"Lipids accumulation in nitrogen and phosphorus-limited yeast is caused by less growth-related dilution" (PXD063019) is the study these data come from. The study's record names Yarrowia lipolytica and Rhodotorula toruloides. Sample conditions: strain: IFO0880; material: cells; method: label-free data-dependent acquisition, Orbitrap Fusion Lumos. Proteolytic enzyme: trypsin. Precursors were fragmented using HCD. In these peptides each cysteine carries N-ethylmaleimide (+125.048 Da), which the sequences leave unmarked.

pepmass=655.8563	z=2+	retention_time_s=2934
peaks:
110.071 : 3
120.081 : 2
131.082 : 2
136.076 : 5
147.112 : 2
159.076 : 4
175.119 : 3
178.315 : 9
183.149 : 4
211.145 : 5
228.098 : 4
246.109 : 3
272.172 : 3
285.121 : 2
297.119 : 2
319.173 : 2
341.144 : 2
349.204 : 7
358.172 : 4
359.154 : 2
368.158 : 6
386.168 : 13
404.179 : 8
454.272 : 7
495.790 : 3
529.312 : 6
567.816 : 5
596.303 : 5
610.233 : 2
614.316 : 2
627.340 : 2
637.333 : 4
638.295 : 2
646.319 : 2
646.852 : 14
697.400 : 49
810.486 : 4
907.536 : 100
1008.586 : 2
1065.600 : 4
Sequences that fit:
  SASGTPLPAPIGSR (confidence 0.99)
PTMs: none
Formula: C56H95N17O19
Calculated monoisotopic mass: 1309.6990 Da
Precursor mass error: -0.7 ppm
Backbone bonds with an ion: 9 of 13
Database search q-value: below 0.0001
Stretches of unproven order: S1-A2, P8-A9, P10-I11, G12-S13
Annotation: a2 131.082, b2 159.076, y1 175.119, PL-CO internal 183.149, PL internal 211.145, b3-H2O 228.098, b3 246.109, b4-H2O 285.121, y3 319.173, y7^2 349.204, b5-H2O 386.168, b5 404.179, y9^2 454.272, y10-H2O^2 495.790, y5 529.312, y12-H2O^2 567.816, b7-H2O 596.303, b7 614.316, prec-H2O^2 646.852, y7 697.400, y8 810.486, y9 907.536, y10 1008.586, y11 1065.600